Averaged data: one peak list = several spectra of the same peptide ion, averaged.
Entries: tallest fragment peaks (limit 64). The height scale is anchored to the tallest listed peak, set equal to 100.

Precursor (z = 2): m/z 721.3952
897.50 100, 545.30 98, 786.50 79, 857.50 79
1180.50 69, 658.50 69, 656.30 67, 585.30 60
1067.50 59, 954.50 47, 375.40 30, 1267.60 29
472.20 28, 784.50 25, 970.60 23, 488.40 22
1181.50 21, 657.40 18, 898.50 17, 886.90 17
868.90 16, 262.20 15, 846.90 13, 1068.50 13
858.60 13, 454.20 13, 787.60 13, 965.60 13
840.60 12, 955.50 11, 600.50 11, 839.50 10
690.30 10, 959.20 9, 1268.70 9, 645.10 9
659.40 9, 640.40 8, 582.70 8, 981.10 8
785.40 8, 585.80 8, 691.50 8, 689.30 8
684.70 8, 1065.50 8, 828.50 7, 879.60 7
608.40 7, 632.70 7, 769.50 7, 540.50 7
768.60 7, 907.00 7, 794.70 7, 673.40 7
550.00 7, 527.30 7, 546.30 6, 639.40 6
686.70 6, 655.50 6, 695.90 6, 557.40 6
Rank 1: Q(pyro)MTQLAQLGLLSR
Probability: 99%
Other candidates: none close
Theoretical neutral mass: 1440.7759 Da; Share of listed intensity explained: 78%; Protein: Uronate isomerase (uxaC, P0A8G3); Residues: 393-405; Species: Escherichia coli; Residues whose order the peaks leave open: Q1-M2
Annotation: 262.20 is y2+ | 375.40 is y3+ | 488.40 is y4+ | 545.30 is y5+ | 658.50 is y6+ | 786.50 is y7+ | 857.50 is y8+ | 970.60 is y9+ | 550.00 is y10++ | 600.50 is y11++ | 472.20 is b4+ | 585.30 is b5+ | 656.30 is b6+ | 784.50 is b7+ | 897.50 is b8+ | 954.50 is b9+ | 1067.50 is b10+ | 1267.60 is b12+ | 527.30 is y5-H2O+ | 640.40 is y6-H2O+ | 768.60 is y7-H2O+ | 769.50 is y7-NH3+ | 839.50 is y8-H2O+ | 840.60 is y8-NH3+ | 454.20 is b4-H2O+ | 639.40 is b6-NH3+ | 879.60 is b8-H2O+ | 557.40 is a5+ | 546.30 is y5+ isotope | 657.40 is b6+ isotope | 659.40 is y6+ isotope | 785.40 is b7+ isotope | 787.60 is y7+ isotope | 858.60 is y8+ isotope | 898.50 is b8+ isotope | 955.50 is b9+ isotope | 1068.50 is b10+ isotope | 1268.70 is b12+ isotope

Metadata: The biological source of the sample is Escherichia coli. The fragmentation method was CID. Low-resolution MS/MS; allow 0.5 m/z on fragment masses.